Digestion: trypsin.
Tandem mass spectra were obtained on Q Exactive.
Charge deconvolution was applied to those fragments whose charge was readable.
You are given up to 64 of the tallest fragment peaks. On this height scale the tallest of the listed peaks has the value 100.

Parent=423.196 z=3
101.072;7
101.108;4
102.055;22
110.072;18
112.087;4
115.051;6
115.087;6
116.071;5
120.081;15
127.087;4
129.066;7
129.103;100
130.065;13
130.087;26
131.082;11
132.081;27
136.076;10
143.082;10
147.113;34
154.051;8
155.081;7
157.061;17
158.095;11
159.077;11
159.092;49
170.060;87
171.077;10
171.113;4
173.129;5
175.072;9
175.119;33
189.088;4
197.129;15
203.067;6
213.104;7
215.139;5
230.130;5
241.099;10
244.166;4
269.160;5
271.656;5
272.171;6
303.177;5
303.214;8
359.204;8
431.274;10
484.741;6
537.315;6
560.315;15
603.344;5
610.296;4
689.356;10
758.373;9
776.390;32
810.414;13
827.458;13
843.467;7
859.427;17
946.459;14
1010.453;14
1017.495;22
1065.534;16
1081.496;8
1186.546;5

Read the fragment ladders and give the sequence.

A precursor at m/z 423.196 with charge 3+ means a neutral mass of 1266.566 Da.

Start at 19.018 (water plus a proton) and follow the y series from the C-terminus:
y1 147.113: +128.095 = K
y2 303.214: +156.101 = R
y3 431.274: +128.060 = Q
y4 560.315: +129.041 = E
y5 689.356: +129.041 = E
y6 776.390: +87.034 = S
y8 1010.453: +234.063 = a gap that fits C + M, or M(+15.99) + S (order open)
y9 1081.496: +71.043 = A
Interval from the last y ion to the full peptide (MH+): 186.08 = W

These singly charged ions give only part of the sequence: WA<gap 234.063>SEEQRK.

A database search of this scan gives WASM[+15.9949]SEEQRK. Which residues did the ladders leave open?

234.063 = SM[+15.9949] (calculated 234.067)
Calculated mass 1266.566 Da; observed 1266.566 Da.

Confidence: 99%
Matched peaks:
imm. Q	101.072
imm. K	101.108
imm. E	102.055
imm. R-NH3	112.087
y(1)-H2O	129.103
y(1)-NH3	130.087
y(1)	147.113
imm. W	159.092
a(2)	230.130
y(4)-H2O 2+	271.656
y(2)	303.214
y(3)	431.274
y(4)	560.315
y(5)	689.356
y(6)-H2O	758.373
y(6)	776.390
y(7)-CH4SO	859.427
y(8)-CH4SO	946.459
y(8)	1010.453
y(9)-CH4SO	1017.495
y(9)	1081.496